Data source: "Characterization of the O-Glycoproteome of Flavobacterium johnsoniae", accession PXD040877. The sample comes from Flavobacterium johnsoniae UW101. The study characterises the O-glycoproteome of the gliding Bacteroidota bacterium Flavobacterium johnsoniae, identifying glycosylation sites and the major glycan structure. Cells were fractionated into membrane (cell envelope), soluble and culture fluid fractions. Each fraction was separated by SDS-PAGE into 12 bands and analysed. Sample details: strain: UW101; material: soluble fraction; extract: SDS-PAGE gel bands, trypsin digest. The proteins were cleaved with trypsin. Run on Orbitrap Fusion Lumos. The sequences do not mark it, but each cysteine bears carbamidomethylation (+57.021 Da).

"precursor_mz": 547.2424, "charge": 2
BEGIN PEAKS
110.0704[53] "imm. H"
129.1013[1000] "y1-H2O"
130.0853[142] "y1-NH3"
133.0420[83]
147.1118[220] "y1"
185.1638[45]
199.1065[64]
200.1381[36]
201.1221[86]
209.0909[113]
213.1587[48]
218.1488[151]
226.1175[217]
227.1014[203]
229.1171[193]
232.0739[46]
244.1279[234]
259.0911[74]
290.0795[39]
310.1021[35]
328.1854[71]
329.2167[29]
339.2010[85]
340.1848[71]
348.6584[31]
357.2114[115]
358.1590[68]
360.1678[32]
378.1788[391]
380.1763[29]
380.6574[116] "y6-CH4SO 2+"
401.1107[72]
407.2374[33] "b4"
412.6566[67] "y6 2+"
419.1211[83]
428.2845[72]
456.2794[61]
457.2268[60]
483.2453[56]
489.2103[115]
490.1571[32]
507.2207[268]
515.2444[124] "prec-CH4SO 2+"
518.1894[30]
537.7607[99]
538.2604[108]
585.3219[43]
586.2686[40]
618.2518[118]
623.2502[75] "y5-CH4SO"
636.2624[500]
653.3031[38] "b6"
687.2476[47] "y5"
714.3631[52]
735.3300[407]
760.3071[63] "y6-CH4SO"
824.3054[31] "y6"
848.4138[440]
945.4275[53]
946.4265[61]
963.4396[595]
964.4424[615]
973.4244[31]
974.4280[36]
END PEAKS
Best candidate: LGVHMDM(+15.99)M(+15.99)K
Chance of being right: 0.60
Next best: LGVHM(+15.99)DM(+15.99)MK, probability 0.15; LGVHM(+15.99)DMM(+15.99)K, probability 0.10
Taxon: Flavobacterium johnsoniae
Measured neutral mass: 1092.470 Da